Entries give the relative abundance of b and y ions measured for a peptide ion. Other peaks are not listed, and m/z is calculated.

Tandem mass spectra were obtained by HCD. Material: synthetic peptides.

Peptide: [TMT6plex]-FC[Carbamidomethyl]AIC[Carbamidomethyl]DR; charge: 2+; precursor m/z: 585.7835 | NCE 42
175.119	100	y1
290.146	8	y2
377.239	20	b1
450.177	9	y3
537.269	35	b2
563.261	8	y4
608.306	55	b3
634.298	12	y5
721.390	22	b4
794.328	15	y6
881.421	3	b5
996.448	15	b6

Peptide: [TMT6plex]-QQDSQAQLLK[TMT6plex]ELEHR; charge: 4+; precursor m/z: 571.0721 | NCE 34
175.119	49	y1
277.656	3	y4^2
312.178	65	y2
358.229	55	b1
441.220	10	y3
486.287	43	b2
520.806	36	y6^2
554.305	21	y4
577.348	73	y7^2
601.314	100	b3
633.890	77	y8^2
683.347	16	y5
688.346	41	b4
697.919	58	y9^2
733.438	72	y10^2
797.467	7	y11^2
816.405	43	b5
887.442	19	b6
985.552	3	b13^2
1015.501	11	b7
1040.605	4	y6

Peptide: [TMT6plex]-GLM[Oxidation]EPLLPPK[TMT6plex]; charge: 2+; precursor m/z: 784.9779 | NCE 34
287.192	4	b1
376.276	24	y1
400.276	9	b2
473.328	11	y2
547.311	5	b3
570.381	100	y3
676.354	14	b4
683.465	7	y4
886.491	13	b6
893.602	16	y6
999.575	25	b7
1022.645	2	y7

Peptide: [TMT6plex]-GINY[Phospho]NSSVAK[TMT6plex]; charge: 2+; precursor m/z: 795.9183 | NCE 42
287.192	100	b1
376.276	97	y1
400.276	49	b2
447.313	79	y2
514.319	48	b3
546.381	19	y3
633.413	20	y4
720.445	17	y5
757.348	15	b4
834.488	14	y6
871.391	18	b5
958.423	3	b6
1045.455	4	b7
1144.524	7	b8
1215.561	6	b9

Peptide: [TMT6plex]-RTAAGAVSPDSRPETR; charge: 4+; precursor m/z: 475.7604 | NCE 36
175.119	6	y1
193.639	1	b1^2
251.635	4	y4^2
276.167	20	y2
319.830	1	y8^3
343.711	2	b5^2
373.201	100	y6^2
379.230	11	b6^2
405.209	1	y3
428.764	12	b7^2
430.715	1	y7^2
466.927	2	b12^3
472.280	18	b8^2
479.241	4	y8^2
502.262	19	y4
522.757	6	y9^2
572.291	4	y10^2
575.974	1	b15^3
578.320	45	b10^2
607.810	1	y11^2
636.321	4	y12^2
671.839	2	y13^2
686.415	2	b5
707.358	1	y14^2
757.452	7	b6
856.520	4	b7
943.552	3	b8

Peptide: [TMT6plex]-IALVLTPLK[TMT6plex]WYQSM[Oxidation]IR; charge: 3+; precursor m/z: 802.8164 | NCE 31
175.119	100	y1
288.203	67	y2
343.254	67	b1
414.291	67	b2
527.375	67	b3
626.444	67	b4
704.489	67	b9^2
739.528	33	b5
783.937	67	y10^2
840.576	67	b6
891.003	33	y12^2
940.537	33	y13^2
997.079	33	y14^2
1032.598	100	y15^2
1116.665	33	b15^2

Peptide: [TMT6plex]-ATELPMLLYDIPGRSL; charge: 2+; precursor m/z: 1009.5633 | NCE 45
219.134	6	y2
301.207	47	b1
375.235	2	y3
402.255	42	b2
432.257	3	y4
529.309	54	y5
531.298	100	b3
642.393	49	y6
644.382	44	b4
741.434	8	b5
757.420	1	y7
872.475	15	b6
920.484	2	y8
985.559	6	b7
1033.568	2	y9
1098.643	1	b8
1261.706	2	b9
1374.745	3	y12
1376.733	1	b10

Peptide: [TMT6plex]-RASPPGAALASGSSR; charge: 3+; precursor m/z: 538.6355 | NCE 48
175.119	56	y1
193.639	38	b1^2
229.158	10	b2^2
262.151	11	y2
272.674	18	b3^2
321.200	23	b4^2
349.183	7	y3
369.727	40	b5^2
386.271	20	b1
398.237	100	b6^2
406.204	28	y4
433.756	90	b7^2
457.308	6	b2
469.274	67	b8^2
487.257	2	y11^2
493.237	68	y5
525.817	19	b9^2
535.783	3	y12^2
544.340	13	b3
561.335	6	b10^2
564.274	87	y6
677.358	28	y7
738.446	2	b5
748.395	17	y8
795.467	21	b6
819.432	7	y9
866.505	16	b7
876.453	15	y10
937.542	13	b8
973.506	13	y11
1070.559	3	y12

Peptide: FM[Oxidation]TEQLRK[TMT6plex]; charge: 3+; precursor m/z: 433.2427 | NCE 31
266.692	1	y2^2
295.111	3	b2
323.234	2	y3^2
376.276	10	y1
387.263	10	y4^2
451.785	17	y5^2
502.309	100	y6^2
575.826	29	y7^2

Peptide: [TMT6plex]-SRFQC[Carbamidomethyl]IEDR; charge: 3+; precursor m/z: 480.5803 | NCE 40
175.119	100	y1
237.155	15	b2^2
290.146	48	y2
310.690	4	b3^2
317.202	7	b1
374.719	12	b4^2
419.188	30	y3
454.734	25	b5^2
473.303	1	b2
511.276	6	b6^2
532.273	23	y4
575.797	11	b7^2
620.372	15	b3
633.311	17	b8^2
692.303	25	y5
748.430	2	b4
820.362	8	y6
908.461	2	b5
967.430	11	y7

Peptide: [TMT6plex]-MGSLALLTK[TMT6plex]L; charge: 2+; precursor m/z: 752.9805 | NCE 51
361.211	41	b1
418.232	37	b2
489.360	13	y2
505.264	100	b3
618.348	71	b4
689.385	69	b5
703.492	6	y4
802.469	15	b6
816.576	2	y5
915.553	3	b7

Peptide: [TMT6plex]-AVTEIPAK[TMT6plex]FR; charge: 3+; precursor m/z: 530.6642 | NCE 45
175.119	66	y1
301.207	83	b1
322.187	11	y2
340.226	1	y3^2
375.745	2	y4^2
400.276	62	b2
424.271	28	y5^2
480.813	14	y6^2
501.323	61	b3
545.335	1	y7^2
595.858	5	y8^2
630.366	100	b4
634.903	2	b8^2
679.445	3	y3
708.437	3	b9^2
743.450	20	b5
750.482	6	y4
840.503	1	b6
847.535	56	y5
911.540	2	b7
960.619	9	y6
1089.662	7	y7
1190.709	10	y8
1289.778	2	y9

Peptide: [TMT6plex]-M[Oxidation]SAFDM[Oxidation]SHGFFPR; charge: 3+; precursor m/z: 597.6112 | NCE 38
175.119	17	y1
272.172	18	y2
377.206	3	b1
380.698	42	y6^2
419.240	13	y3
424.214	8	y7^2
464.238	6	b2
497.732	6	y8^2
535.275	14	b3
566.309	21	y4
613.263	2	b9^2
623.330	100	y5
628.779	1	y10^2
664.298	4	y11^2
682.343	5	b4
760.389	21	y6
797.370	12	b5
847.421	14	y7
1031.438	2	b7
1109.483	1	y9